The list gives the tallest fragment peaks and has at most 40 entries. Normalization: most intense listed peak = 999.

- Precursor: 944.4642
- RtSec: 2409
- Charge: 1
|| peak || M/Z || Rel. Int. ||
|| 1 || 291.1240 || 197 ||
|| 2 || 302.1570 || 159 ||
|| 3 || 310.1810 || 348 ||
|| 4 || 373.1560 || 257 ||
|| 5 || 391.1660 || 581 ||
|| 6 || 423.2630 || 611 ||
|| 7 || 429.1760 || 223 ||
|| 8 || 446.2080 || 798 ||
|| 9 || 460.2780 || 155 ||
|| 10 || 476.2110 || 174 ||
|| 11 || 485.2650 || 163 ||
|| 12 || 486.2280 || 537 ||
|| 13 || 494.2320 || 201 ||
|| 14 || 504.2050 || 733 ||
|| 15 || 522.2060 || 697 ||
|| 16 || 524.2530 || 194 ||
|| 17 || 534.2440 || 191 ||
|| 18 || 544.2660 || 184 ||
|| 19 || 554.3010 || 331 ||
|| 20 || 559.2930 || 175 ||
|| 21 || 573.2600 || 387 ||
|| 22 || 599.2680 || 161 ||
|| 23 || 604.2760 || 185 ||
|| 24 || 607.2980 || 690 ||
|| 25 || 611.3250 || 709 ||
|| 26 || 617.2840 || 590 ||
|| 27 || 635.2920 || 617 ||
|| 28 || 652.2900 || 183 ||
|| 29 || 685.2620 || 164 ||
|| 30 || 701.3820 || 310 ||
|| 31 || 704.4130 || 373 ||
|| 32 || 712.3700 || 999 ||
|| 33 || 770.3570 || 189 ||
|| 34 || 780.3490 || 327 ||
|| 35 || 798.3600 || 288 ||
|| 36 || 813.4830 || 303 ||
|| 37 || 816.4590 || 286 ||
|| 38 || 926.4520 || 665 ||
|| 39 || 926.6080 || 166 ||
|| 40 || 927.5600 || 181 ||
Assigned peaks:
310.1810 → y2+ +YK
423.2630 → y3+ +L
554.3010 → y4+ +M
611.3250 → y5+ +G
712.3700 → y6+ +T
391.1660 → b4+
522.2060 → b5+ +M
635.2920 → b6+ +L
798.3600 → b7+ +Y
373.1560 → b4-H2O+
504.2050 → b5-H2O+
617.2840 → b6-H2O+
780.3490 → b7-H2O+
607.2980 → a6+
770.3570 → a7+
926.4520 → precursor-H2O+
302.1570 → internal-GML
Candidate: TMTGMLYK (secure)
PTMs: none | Molecular formula: C41H69N9O12S2 | Calculated monoisotopic mass: 943.4507 Da | Intensity explained: 60% | Measured neutral mass: 943.457 Da | Stretches of unproven order: T1-M2

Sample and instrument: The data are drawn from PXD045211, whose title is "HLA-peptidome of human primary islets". Source organism: Homo sapiens. The sample: material: pancreatic islets; clinical group: non-diabetic donor; treatment: none (untreated); extract: HLA class I-bound peptides (W6/32 immunoprecipitation). These are peptides measured without any protease digest. Acquisition instrument: timsTOF SCP.